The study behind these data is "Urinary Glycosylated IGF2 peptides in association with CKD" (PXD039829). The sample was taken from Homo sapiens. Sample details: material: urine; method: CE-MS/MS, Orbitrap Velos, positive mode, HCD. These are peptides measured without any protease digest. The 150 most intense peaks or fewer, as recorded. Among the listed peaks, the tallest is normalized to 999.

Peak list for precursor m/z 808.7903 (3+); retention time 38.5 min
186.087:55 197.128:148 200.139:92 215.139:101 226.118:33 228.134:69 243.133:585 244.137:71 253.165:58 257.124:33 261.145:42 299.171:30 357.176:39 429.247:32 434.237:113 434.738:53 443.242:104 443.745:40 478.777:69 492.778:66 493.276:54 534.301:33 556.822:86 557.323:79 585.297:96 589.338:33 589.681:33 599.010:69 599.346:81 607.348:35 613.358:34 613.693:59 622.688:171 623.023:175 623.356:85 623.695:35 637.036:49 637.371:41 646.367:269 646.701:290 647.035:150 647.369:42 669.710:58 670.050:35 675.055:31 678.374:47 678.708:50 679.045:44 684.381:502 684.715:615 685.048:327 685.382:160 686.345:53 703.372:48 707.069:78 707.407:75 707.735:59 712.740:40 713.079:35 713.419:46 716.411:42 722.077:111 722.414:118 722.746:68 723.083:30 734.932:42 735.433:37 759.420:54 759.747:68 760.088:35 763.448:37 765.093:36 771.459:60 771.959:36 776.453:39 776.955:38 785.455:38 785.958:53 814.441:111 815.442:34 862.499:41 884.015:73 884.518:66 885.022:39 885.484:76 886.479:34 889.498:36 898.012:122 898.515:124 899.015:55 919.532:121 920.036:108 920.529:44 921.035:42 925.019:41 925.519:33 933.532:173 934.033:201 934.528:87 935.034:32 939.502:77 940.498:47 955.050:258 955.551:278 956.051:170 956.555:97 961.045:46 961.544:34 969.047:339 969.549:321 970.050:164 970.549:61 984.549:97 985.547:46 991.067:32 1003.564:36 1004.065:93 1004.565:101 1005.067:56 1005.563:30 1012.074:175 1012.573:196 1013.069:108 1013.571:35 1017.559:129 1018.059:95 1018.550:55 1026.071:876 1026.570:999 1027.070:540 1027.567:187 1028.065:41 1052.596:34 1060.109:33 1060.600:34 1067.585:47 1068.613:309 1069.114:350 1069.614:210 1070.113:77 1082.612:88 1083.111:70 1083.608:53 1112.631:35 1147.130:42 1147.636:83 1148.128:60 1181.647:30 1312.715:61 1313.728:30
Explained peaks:
internal-AN: 186.087
internal-KA: 200.139
internal-PGA: 226.118
internal-NL: 228.134
y2-H2O: 243.133
y2-H2O iso1: 244.137
b2-NH3: 253.165
internal-AAN: 257.124
y2: 261.145
internal-ANL: 299.171
internal-NLE: 357.176
b8-H2O²⁺: 434.237
b8-H2O²⁺ iso1: 434.738
b8²⁺: 443.242
b8²⁺ iso1: 443.745
b9²⁺: 492.778
b9²⁺ iso1: 493.276
b10²⁺: 556.822
b10²⁺ iso1: 557.323
b5: 585.297
b11²⁺: 607.348
b6: 686.345
b13²⁺: 734.932
b13²⁺ iso1: 735.433
b14-H2O²⁺: 776.453
b14-H2O²⁺ iso1: 776.955
b14²⁺: 785.455
b14²⁺ iso1: 785.958
b7: 814.441
b7 iso1: 815.442
b16²⁺: 862.499
b8: 885.484
b8 iso1: 886.479
b17-NH3²⁺: 889.498
b17²⁺: 898.012
b17²⁺ iso1: 898.515
b17²⁺ iso2: 899.015
b18-NH3²⁺: 925.019
b18-NH3²⁺ iso1: 925.519
b18²⁺: 933.532
b18²⁺ iso1: 934.033
b18²⁺ iso2: 934.528
b18²⁺ iso3: 935.034
a9: 956.555
b19²⁺: 969.047
b19²⁺ iso1: 969.549
b19²⁺ iso2: 970.050
b19²⁺ iso3: 970.549
b9: 984.549
b9 iso1: 985.547
b20-NH3²⁺: 1017.559
b20-NH3²⁺ iso1: 1018.059
b20²⁺: 1026.071
b20²⁺ iso1: 1026.570
b20²⁺ iso2: 1027.070
b20²⁺ iso3: 1027.567
b21²⁺: 1082.612
b21²⁺ iso1: 1083.111
b21²⁺ iso2: 1083.608
b10: 1112.631
b22²⁺: 1147.130
y22-NH3²⁺: 1147.636
y22-NH3²⁺ iso1: 1148.128
y13: 1312.715
y13 iso1: 1313.728
Leading candidate: LREGETKAVKTVRTPGAAANLEL
P(correct): 99%
Other contenders: nothing close
Mods: none | Chemical formula: C104H182N32O34 | Calculated monoisotopic mass: 2423.3496 Da | Mass error: -0.2 ppm | Share of listed intensity explained: 48% | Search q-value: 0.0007 | Protein: Alpha-1B-glycoprotein (A1BG, P04217) | Position in protein: 435-457 | Neutral mass: 2423.349 Da